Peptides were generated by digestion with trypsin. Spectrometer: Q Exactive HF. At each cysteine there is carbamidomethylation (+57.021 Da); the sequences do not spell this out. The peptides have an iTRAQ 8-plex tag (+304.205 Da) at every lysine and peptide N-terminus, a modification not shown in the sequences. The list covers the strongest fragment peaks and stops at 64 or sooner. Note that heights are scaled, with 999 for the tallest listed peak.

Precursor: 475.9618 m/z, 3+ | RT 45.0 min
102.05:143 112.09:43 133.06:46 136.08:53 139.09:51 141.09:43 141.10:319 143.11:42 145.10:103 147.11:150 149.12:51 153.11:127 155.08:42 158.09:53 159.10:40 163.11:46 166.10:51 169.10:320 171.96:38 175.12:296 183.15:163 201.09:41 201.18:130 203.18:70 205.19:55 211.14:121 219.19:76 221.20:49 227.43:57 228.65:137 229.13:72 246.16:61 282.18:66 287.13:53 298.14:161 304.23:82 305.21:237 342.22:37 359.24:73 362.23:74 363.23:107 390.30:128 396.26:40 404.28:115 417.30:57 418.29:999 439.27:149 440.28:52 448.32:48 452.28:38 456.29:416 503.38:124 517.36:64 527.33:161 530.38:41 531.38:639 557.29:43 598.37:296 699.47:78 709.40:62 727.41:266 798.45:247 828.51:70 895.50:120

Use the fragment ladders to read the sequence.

The precursor at m/z 475.9618 with charge 3+ has a neutral mass of 1424.864 Da.

For the y series, read from the C-terminus and start from water plus a proton (19.018):
y1 175.12: +156.10 = R
y2 246.16: +71.04 = A
y3 359.24: +113.08 = L/I
y4 456.29: +97.05 = P
y5 527.33: +71.04 = A
y6 598.37: +71.04 = A
y7 727.41: +129.04 = E
y8 798.45: +71.04 = A
y9 895.50: +97.05 = P
How far from the last y ion to MH+? 530.37 = a gap consistent with L/I + L/I, after taking off the terminal +304.21

b ladder, read from the N-terminal end, beginning with a proton (1.007):
b1 418.29: +417.28 = L/I with the terminal +304.21
b2 531.38: +113.09 = L/I
b4 699.47: +168.09 = possibly A + P (order not shown)
b5 828.51: +129.04 = E

Result: LLPAEAAPLAR, 1424.866 Da (calculated). The steps do not tell L from I, so the letters chosen there are not shown by the ladders.

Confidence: firm, 99%
Marked peaks:
ion	m/z
E immonium	102.05
R-NH3 immonium	112.09
int PA-CO	141.10
y1-NH3	158.09
int PA	169.10
y1	175.12
int LP-CO	183.15
int AE	201.09
int LP	211.14
y4(2+)	228.65
y2-NH3	229.13
y2	246.16
int LPA	282.18
int PAE	298.14
y3-NH3	342.22
y3	359.24
a1	390.30
b1	418.29
y4-NH3	439.27
y4	456.29
a2	503.38
y5	527.33
b2	531.38
y6	598.37
b4	699.47
y7-H2O	709.40
y7	727.41
y8	798.45
b5	828.51
y9	895.50